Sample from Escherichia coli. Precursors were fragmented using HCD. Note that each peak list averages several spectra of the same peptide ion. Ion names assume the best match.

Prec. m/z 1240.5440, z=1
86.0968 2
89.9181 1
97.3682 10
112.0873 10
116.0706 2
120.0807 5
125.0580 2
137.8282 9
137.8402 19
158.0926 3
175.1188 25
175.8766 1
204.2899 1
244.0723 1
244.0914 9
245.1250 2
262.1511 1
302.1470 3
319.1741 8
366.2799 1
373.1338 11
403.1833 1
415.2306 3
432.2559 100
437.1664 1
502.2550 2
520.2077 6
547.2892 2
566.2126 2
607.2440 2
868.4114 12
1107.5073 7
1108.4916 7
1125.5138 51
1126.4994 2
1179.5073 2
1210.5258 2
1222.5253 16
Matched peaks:
  86.10 imm(L/I)
  112.09 imm(R-NH3)
  120.08 imm(F)
  175.12 y1+
  244.09 b2+
  262.15 y2+
  319.17 y3+
  373.13 b3+
  403.18 int. SSDL
  432.26 y4+
  437.17 int. FSSD
  520.21 b4+
  547.29 y5+
  607.24 b5+
  868.41 y8+
  1107.51 y10-H2O+
  1108.49 y10-NH3+
  1125.51 y10+
  1126.50 y10+ iso1
  1222.53 precursor-H2O+
Interpretation: DQEFSSDLGSR (confident, 99%)
Modified residues: none | Molecular formula: C50H77N15O22 | Calculated monoisotopic mass: 1239.5368 Da | Matched intensity: 81% | Protein: Aminopeptidase N (pepN, P04825)